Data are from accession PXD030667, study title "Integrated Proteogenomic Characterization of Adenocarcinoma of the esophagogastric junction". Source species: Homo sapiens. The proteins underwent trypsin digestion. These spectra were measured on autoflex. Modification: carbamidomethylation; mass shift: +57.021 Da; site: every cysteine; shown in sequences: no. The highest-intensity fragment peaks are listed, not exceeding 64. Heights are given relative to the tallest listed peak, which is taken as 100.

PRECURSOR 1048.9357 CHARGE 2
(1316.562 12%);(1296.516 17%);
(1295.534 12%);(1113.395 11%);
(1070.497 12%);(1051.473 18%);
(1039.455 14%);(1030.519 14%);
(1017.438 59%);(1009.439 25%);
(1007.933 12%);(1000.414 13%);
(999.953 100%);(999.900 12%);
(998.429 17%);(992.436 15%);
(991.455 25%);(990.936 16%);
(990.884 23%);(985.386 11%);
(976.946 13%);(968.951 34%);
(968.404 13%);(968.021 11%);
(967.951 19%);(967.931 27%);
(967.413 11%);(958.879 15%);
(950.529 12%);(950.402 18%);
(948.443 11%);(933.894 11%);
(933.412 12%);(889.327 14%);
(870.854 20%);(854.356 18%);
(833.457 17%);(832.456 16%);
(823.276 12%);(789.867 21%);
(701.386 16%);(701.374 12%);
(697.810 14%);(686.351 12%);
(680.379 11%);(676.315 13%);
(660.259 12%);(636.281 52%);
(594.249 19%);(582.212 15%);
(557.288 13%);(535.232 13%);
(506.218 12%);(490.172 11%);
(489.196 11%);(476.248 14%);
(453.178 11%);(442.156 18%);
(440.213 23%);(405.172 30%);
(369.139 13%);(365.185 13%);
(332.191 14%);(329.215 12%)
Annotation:
535.232	y5
636.281	y6 +T
854.356	y8 +AM[Oxidation]
870.854	y15^2
832.456	b7
1295.534	y12-H3PO4
697.810	y13-H3PO4^2
990.884	y17-NH3^2
686.351	b6-H2O
1030.519	b9-H3PO4
999.953	precursor-H3PO4^2
329.215	internal TVK
Matches:
#1 VQEFTVKS[Phospho]EDAM[Oxidation]TGDTDK: 0.98
Mods: phosphorylation on S8 and oxidation on M12
Chemical formula: C83H134N21O38PS
Calculated mass: 2095.8657 Da
Precursor error: -4.2 ppm
Share of listed intensity explained: 27%
Cleavages seen: 5 of 17
Protein: Isoform 2 of Ankyrin-3 (ANK3, Q12955-4)
Measured neutral mass: 2095.857 Da